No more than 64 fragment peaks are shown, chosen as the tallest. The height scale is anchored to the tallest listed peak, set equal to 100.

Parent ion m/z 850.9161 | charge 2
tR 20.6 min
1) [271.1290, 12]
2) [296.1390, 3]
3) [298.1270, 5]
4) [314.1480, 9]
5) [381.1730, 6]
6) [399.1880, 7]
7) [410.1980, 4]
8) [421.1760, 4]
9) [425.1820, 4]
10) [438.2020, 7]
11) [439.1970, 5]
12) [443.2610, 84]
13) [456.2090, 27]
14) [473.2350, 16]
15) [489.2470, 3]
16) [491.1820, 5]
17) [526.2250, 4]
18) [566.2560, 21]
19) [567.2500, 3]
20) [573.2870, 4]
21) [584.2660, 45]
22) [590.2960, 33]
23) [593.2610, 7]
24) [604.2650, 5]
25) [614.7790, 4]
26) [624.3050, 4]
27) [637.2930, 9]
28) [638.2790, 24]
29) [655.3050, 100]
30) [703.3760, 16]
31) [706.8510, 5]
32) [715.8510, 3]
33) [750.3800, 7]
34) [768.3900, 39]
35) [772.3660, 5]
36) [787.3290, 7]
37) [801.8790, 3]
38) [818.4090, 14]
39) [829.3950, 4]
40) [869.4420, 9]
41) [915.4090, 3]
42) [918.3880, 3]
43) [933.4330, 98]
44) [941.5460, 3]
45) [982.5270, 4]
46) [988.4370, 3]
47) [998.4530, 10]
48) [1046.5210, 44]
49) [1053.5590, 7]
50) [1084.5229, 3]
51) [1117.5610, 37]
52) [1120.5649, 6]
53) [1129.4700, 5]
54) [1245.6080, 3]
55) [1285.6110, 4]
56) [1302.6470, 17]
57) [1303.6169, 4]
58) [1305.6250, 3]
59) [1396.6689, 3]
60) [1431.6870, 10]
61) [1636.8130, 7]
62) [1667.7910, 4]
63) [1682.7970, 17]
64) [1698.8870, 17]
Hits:
  [Formyl]-LEQGQAIDDLM[Oxidation]PAQK (75%)
Fragment ions: 271.1290 b2 | 314.1480 internal-QGQ | 381.1730 b3-H2O | 399.1880 b3 | 438.2020 b4-H2O | 443.2610 y4 | 456.2090 b4 | 491.1820 internal-DDLM[Oxidation] | 566.2560 b5-H2O | 584.2660 b5 | 590.2960 y5 | 637.2930 b6-H2O | 638.2790 b6-NH3 | 655.3050 b6 | 703.3760 y6 | 706.8510 y13-H2O^2 | 715.8510 y13^2 | 750.3800 b7-H2O | 768.3900 b7 | 818.4090 y7 | 869.4420 y8-CH4SO | 933.4330 y8 | 982.5270 y9-CH4SO | 998.4530 b9 | 1046.5210 y9 | 1053.5590 y10-CH4SO | 1117.5610 y10 | 1245.6080 y11 | 1285.6110 y12-NH3 | 1302.6470 y12

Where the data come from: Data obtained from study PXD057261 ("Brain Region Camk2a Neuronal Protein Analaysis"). Sample organism: Mus musculus. Conditions of this sample: extract: BONCAT-labelled protein enrichment (DBCO beads). Protease used: trypsin. Instrument | timsTOF Pro.